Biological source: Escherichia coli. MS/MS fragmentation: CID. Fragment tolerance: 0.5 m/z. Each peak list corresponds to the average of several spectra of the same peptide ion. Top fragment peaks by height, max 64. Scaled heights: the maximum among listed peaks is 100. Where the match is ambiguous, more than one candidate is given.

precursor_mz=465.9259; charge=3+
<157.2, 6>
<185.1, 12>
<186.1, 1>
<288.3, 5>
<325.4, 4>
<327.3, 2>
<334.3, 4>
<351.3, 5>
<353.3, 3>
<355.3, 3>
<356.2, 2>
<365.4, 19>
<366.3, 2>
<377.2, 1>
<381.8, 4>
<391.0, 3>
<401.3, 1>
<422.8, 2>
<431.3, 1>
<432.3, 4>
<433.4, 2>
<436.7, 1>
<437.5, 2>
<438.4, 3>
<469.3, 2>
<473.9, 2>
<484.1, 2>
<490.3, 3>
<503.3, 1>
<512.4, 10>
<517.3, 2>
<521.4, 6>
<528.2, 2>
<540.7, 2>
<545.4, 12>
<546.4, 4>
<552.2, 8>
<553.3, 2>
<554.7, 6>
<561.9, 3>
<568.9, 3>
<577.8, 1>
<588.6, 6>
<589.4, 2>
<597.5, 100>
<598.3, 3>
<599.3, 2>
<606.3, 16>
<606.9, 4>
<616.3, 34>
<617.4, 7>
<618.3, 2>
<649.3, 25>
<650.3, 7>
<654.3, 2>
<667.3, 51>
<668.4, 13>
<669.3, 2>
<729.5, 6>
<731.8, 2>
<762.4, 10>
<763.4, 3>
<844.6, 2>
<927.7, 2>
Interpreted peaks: 185.1 [b2], 288.3 [y2], 334.3 [y5^2], 355.3 [b4], 365.4 [b7^2], 512.4 [y8-H2O^2], 521.4 [y8^2], 552.2 [y4], 553.3 [y4 M+1], 597.5 [y10-H2O^2], 606.3 [y10^2], 616.3 [b6], 617.4 [b6 M+1], 649.3 [y5-H2O], 667.3 [y5], 668.4 [y5 M+1], 729.5 [b7], 762.4 [y6-H2O]
Potential peptides:
  AIGINFIDTYIR (99%)
Chemical formula: C65H102N16O18
Theoretical neutral mass: 1394.7558 Da
Bond coverage: 6 of 11
Protein match: Quinone oxidoreductase 1 (qorA, P28304)
Location: 37-48
Taxon: Escherichia coli
Residues whose order the peaks leave open: A1-I2, G3-I4, N5-F6, T9-Y10, I11-R12